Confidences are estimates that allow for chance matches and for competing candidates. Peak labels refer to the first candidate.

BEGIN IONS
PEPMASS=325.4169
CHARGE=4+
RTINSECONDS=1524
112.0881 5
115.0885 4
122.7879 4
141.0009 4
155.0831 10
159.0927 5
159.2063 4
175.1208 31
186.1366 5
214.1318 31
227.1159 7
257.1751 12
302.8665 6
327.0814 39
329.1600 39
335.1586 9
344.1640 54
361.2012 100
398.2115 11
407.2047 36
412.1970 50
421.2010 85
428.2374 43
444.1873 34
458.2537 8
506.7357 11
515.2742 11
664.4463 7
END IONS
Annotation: 175.1208 -> y1+, 361.2012 -> y2+, 458.2537 -> y3+, 515.2742 -> y4+, 428.2374 -> y7++, 214.1318 -> b2+, 329.1600 -> b3+, 444.1873 -> b4+, 344.1640 -> b6++, 421.2010 -> b8++, 335.1586 -> b6-H2O++, 412.1970 -> b8-H2O++, 186.1366 -> a2+, 155.0831 -> int(PG), 112.0881 -> imm R-NH3, 159.0927 -> imm W
Candidate sequences:
* RGDDSRPGPWR (99%)
Error: +8.4 ppm | Matched intensity: 78% | Source protein: Eukaryotic translation initiation factor 3 subunit A (EIF3A, Q14152) | Measured neutral mass: 1297.638 Da

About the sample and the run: Sample organism: Homo sapiens. Digestion: trypsin. The fragmentation method was HCD.